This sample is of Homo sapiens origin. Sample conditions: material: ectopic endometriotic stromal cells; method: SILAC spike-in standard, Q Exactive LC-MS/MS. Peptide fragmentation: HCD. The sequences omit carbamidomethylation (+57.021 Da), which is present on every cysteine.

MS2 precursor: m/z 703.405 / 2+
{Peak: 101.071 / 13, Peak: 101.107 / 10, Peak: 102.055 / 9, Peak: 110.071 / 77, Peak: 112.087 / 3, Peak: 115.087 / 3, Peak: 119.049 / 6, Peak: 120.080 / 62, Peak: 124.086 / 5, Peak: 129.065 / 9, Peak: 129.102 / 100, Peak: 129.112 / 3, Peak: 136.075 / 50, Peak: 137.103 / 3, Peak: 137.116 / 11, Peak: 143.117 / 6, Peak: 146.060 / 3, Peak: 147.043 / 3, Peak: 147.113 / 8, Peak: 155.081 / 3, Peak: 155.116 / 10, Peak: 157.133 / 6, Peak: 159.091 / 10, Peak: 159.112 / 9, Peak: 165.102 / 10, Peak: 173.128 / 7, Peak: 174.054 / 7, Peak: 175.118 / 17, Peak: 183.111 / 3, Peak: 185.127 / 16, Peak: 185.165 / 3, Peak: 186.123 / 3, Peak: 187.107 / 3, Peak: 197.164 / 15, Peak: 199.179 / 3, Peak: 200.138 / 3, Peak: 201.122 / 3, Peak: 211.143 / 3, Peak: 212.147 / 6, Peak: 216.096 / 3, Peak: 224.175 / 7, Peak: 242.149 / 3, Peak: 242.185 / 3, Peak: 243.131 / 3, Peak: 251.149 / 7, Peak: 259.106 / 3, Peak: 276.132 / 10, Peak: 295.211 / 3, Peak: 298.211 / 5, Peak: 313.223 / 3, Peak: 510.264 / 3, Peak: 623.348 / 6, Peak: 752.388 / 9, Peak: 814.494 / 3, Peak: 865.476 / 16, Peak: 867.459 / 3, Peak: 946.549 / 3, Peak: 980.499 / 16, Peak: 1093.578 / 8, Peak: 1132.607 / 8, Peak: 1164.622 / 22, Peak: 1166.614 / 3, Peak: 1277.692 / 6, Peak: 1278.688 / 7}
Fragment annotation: 175.118 y1, 510.264 y4, 623.348 y5, 752.388 y6, 865.476 y7, 980.499 y8, 1093.578 y9, 1164.622 y10, 1277.692 y11, 242.185 b2, 313.223 b3, 224.175 b2-H2O, 295.211 b3-H2O, 101.107 a1, 298.211 internal-LAL, 102.055 immonium E, 112.087 immonium R-NH3, 129.112 immonium R, 136.075 immonium Y, 1278.688 y11 13C
First choice: KLALDLEIATYR (prob. 0.50); else KLALDIEIATYR (prob. 0.50)
These differ only by I and L, which have the same mass.
Precursor neutral mass: 1404.795 Da